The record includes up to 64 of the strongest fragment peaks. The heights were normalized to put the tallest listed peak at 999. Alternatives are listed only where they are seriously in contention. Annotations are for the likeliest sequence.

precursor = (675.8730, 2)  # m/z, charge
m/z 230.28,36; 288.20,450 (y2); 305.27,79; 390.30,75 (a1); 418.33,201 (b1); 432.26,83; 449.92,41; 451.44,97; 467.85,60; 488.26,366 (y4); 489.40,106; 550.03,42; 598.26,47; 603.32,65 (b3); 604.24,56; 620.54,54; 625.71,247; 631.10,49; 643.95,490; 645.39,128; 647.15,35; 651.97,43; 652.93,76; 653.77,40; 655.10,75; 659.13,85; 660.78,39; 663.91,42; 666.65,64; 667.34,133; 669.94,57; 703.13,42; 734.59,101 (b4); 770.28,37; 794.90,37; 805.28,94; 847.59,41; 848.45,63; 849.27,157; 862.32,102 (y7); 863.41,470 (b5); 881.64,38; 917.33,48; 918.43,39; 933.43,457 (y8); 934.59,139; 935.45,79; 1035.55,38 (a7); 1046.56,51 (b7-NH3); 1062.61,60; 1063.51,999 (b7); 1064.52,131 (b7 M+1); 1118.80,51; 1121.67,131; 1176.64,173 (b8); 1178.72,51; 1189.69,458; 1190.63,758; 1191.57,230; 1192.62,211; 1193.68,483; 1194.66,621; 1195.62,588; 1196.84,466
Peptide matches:
1. (+304.21)-LANMEAEIR (prob. 0.99)
Molecular formula: C51[13C]7H100N14[15N]2O18S
Calculated mass: 1349.7298 Da
Mass error: +1.2 ppm
Share of listed intensity explained: 34%
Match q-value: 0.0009
Protein match: Mannose-binding protein A (Mbl1, P39039)
Organism: Mus musculus
Neutral mass: 1349.731 Da
Residues the ladder does not order: A6-E7

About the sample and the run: Sampled organism(s): Mus musculus. Sample conditions: material: liver; mixed channels: liver from 8 mouse strains (129S1/SvImJ, A/J, C57BL/6J, CAST/EiJ, NOD/ShiLtJ, NZO/HlLtJ, PWK/PhJ, WSB/EiJ). Enzyme used for proteolysis: trypsin. Note that the data were acquired on Orbitrap Eclipse with CID fragmentation. Fragment m/z values are accurate only to about 0.5.